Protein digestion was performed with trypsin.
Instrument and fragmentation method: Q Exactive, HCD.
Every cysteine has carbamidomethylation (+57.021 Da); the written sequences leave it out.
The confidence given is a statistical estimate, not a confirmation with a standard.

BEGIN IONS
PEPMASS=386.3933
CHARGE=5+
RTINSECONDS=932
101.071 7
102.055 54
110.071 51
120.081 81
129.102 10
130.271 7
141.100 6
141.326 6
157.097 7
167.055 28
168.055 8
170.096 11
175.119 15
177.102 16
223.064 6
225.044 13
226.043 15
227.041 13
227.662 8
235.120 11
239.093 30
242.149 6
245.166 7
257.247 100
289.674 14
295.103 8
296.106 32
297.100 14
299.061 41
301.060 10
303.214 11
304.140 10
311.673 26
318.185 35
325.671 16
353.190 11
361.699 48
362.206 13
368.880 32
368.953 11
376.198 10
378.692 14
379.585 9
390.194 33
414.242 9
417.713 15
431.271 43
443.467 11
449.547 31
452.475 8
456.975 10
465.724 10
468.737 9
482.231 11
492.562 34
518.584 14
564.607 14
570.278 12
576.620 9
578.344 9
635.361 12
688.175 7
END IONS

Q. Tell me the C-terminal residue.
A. R, arginine.

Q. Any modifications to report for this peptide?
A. Nope.

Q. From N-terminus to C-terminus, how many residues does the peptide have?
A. Length: 16 residues.

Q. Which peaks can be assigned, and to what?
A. 175.12 -> y_1, 303.21 -> y_2, 431.27 -> y_3, 578.34 -> y_4, 289.67 -> y_4++, 635.36 -> y_5, 318.19 -> y_5++, 361.70 -> y_6++, 353.19 -> b_6++, 417.71 -> b_7++, 482.23 -> b_8++, 414.24 -> y_3-NH3, 304.14 -> b_3-H2O, 157.10 -> a_2, 101.07 -> immonium Q, 102.06 -> immonium E, 110.07 -> immonium H, 120.08 -> immonium F

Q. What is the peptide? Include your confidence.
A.
1. SPHVRQEEENSGFQKR (prob. 99%)